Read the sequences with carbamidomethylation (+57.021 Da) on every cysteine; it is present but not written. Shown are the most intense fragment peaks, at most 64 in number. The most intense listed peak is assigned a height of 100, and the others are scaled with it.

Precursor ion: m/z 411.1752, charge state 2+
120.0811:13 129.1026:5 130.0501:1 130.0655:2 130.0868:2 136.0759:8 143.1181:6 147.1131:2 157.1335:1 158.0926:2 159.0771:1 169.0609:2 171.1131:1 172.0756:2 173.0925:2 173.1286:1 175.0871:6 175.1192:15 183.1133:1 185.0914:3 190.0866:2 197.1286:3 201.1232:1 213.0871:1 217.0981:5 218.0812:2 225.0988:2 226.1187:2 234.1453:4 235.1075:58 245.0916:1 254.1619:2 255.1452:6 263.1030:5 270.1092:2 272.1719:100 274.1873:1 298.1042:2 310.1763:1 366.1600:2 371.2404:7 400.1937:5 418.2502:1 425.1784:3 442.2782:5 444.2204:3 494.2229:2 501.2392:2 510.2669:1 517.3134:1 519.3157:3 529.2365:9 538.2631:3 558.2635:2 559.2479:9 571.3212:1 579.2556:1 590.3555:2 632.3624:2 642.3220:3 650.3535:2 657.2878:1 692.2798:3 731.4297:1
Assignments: y1 +R at 175.1192, y2 +P at 272.1719, y4 +GD at 444.2204, y5 +N(+0.98) at 559.2479, b2 +DF at 263.1030, y1-NH3 at 158.0926, y2-H2O at 254.1619, y2-NH3 at 255.1452, b2-H2O at 245.0916, a2 at 235.1075, int DP-CO at 185.0914, int DP at 213.0871, int GDP at 270.1092, Imm-F at 120.0811
Likeliest peptide: DFN(+0.98)GDPR
Confidence in the match: 95%
Lower-ranked matches: -
Mods: deamidation on N3; Chemical formula: C34H48N10O14; Calculated monoisotopic mass: 820.3351 Da; Precursor mass error: +0.9 ppm; Explained intensity: 62%; Bonds covered: 4 of 6

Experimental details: The sample was obtained from Moorella thermoacetica ATCC 39073. Sample conditions: strain: ATCC 39073. The proteins were cleaved with trypsin. Tandem mass spectra were obtained on Orbitrap Fusion Lumos by means of HCD fragmentation.